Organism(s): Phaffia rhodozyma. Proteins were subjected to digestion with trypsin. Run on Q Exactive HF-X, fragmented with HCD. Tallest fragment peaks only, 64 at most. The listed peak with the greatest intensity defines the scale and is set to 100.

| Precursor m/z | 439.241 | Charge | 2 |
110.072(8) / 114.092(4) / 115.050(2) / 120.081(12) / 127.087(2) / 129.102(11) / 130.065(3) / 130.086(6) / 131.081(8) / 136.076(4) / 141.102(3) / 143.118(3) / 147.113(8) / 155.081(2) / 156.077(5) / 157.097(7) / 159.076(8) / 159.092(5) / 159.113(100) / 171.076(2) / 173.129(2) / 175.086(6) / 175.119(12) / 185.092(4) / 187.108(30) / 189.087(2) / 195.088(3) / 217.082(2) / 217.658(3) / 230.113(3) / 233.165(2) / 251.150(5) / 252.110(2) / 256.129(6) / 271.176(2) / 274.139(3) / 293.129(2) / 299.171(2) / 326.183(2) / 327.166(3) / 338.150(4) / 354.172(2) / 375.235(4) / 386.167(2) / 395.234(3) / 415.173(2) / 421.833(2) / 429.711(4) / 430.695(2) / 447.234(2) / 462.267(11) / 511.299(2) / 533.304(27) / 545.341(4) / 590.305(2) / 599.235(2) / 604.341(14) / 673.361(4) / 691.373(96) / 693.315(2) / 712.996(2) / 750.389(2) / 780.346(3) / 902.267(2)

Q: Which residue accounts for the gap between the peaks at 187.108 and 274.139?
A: Observed difference: 87.031. Matching residue: serine (S). Residue mass: 87.032.

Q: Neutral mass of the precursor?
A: From (m/z − 1.00728) × 2 we get 876.467 Da.

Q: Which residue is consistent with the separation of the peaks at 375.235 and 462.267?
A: The spacing comes out at 87.032. That corresponds to serine (S), residue mass 87.032.

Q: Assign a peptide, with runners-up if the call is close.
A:
1. SVSAASSIR: confident

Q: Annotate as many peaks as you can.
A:
131.081 internal-SA-CO
159.076 internal-SA
159.113 a2
175.119 y1
187.108 b2
230.113 internal-SAA
256.129 b3-H2O
271.176 y2-NH3
274.139 b3
327.166 b4-H2O
375.235 y3
462.267 y4
533.304 y5
604.341 y6
673.361 y7-H2O
691.373 y7

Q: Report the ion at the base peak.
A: Assignment for m/z 159.113: a2, i.e. the first 2 residues (SV), charge 1+, minus CO.

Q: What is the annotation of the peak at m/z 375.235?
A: That's y3 at m/z 375.235, in other words the last 3 residues (SIR), charge 1+.

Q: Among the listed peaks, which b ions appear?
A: b2 and b3.